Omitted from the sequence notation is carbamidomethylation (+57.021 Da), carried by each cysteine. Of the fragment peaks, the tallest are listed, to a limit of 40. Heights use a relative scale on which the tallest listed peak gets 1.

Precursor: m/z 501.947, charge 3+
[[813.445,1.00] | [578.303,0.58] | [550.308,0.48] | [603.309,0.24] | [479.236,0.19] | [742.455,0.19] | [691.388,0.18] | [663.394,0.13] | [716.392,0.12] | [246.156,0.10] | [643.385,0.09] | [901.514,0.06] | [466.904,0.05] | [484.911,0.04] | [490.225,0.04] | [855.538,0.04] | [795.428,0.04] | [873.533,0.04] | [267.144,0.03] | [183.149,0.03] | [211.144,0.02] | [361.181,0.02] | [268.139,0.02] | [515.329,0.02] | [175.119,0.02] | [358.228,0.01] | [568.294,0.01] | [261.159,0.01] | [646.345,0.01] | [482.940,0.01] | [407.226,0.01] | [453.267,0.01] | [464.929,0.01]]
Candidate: [-17.0265]-QRPNVIPIIEDAR
Estimated confidence: very strong
Elemental formula: C66H110N20O20
Theoretical neutral mass: 1502.8205 Da
Share of listed intensity explained: 84%
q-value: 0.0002
Species: Chlamydomonas reinhardtii
Measured neutral mass: 1502.819 Da
Order not fixed by the main ion series: Q1-R2, P3-N4
Peak identities:
175.119: y1
183.149: int(IP-CO)
211.144: int(IP)
246.156: y2
268.139: b2
361.181: y3
407.226: y7 2+
453.267: int(PIIE)
479.236: b4
490.225: y4
550.308: a5
568.294: int(PIIED)
578.303: b5
603.309: y5
663.394: a6
691.388: b6
716.392: y6
795.428: y7-H2O
813.445: y7

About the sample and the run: The sample derives from Chlamydomonas reinhardtii. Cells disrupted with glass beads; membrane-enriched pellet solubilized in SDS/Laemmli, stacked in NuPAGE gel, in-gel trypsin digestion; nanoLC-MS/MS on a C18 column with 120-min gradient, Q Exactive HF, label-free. Experimental condition: material: cells, membrane-enriched pellet; treatment: UV-B; time: 16 h; medium: High Salt Medium. Peptides were generated by digestion with trypsin. MS/MS acquired on Q Exactive HF.